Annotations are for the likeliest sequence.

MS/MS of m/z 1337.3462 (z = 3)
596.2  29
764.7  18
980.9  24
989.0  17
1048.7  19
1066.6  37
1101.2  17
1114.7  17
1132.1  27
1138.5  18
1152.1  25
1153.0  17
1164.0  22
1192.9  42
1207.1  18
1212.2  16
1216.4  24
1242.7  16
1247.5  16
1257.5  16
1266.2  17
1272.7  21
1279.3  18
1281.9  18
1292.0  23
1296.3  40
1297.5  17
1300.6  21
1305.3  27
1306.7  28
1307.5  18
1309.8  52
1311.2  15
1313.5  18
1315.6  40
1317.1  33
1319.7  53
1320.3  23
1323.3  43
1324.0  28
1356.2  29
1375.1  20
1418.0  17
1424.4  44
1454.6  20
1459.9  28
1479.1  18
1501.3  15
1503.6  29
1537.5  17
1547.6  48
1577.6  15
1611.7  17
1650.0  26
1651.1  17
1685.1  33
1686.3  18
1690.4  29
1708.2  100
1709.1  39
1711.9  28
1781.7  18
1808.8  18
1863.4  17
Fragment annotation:
  764.7 y(7)
  1066.6 b(22)^2+
  1152.1 y(21)^2+
  1216.4 y(22)^2+
  1281.9 b(13)
  1309.8 y(12)
  1708.2 b(34)^2+
Sequence: ASIHETGPVSTSNGPGSQPILTDLLDLN[Deamidated]VDDTPAPPVQR
Estimated confidence: 0.70
Also possible: anything else - 0.30
Precursor neutral mass: 4009.017 Da

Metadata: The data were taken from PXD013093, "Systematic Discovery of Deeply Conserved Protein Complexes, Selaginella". Organism of origin: Selaginella moellendorffii. Recorded for this sample: run type: fraction series; material: green tissue; extract: native protein extract, size exclusion chromatography; fraction: SEC fraction 06. The digestion used trypsin. Instrument = Orbitrap Fusion Lumos. Fragments were measured at unit resolution, so match them within 0.5 m/z.